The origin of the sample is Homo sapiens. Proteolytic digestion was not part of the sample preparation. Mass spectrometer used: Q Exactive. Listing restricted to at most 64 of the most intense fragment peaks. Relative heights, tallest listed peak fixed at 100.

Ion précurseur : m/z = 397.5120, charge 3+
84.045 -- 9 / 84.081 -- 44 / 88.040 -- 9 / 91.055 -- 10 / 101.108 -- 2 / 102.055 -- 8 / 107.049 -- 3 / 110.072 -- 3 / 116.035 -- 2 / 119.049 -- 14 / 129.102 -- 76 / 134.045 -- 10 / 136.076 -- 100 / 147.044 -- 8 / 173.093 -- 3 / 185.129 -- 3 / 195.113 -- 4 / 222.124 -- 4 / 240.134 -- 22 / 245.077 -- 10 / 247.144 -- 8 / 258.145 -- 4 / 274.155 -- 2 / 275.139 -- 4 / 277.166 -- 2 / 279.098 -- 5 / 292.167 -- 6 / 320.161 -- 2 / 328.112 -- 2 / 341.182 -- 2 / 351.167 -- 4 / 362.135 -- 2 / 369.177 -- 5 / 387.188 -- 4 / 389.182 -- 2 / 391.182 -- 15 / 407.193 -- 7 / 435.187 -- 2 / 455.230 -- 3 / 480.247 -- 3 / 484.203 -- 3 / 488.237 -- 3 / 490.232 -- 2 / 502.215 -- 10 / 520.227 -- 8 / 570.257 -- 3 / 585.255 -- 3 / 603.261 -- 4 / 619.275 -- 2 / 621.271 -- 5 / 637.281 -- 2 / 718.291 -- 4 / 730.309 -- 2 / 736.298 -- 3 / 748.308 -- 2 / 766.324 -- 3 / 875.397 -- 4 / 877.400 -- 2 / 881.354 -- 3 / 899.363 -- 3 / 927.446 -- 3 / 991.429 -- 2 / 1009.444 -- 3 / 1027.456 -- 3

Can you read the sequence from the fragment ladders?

The precursor sits at m/z 397.5120 with charge 3+, so the neutral mass is 1189.514 Da.

y ladder, read from the C-terminal end, beginning with water plus a proton (19.018):
y1 134.045: +115.027 = D
y3 391.182: +257.137 = a gap that fits E + K, or R + T (order open)
y4 520.227: +129.045 = E
y5 621.271: +101.044 = T
y6 736.298: +115.027 = D
y7 899.363: +163.065 = Y
y8 1027.456: +128.093 = K
From the final y ion to the full peptide (MH+): 163.07 = Y

b series (read from the N-terminus; start 1.007, a proton):
b2 292.167: +291.160 = a gap that fits K + Y (order open)
b3 455.230: +163.063 = Y
b4 570.257: +115.027 = D

Result: YKYDTE[257.137 Da]D, incomplete where a mass is shown.

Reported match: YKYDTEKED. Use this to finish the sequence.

257.137 Da is KE, whose residues add up to 257.138.
The peptide's calculated mass is 1189.514 Da.

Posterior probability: 99%
Ions assigned: 84.045 is immonium E-H2O; 84.081 is immonium K-NH3; 88.040 is immonium D; 101.108 is immonium K; 102.055 is immonium E; 116.035 is y1-H2O; 134.045 is y1; 136.076 is immonium Y; 245.077 is y2-H2O; 274.155 is b2-H2O; 275.139 is b2-NH3; 292.167 is b2; 369.177 is internal EKE-H2O; 387.188 is internal EKE; 391.182 is y3; 407.193 is internal KYD; 455.230 is b3; 488.237 is internal TEKE; 502.215 is y4-H2O; 520.227 is y4; 570.257 is b4; 603.261 is y5-H2O; 621.271 is y5; 718.291 is y6-H2O; 736.298 is y6; 881.354 is y7-H2O; 899.363 is y7; 1009.444 is y8-H2O; 1027.456 is y8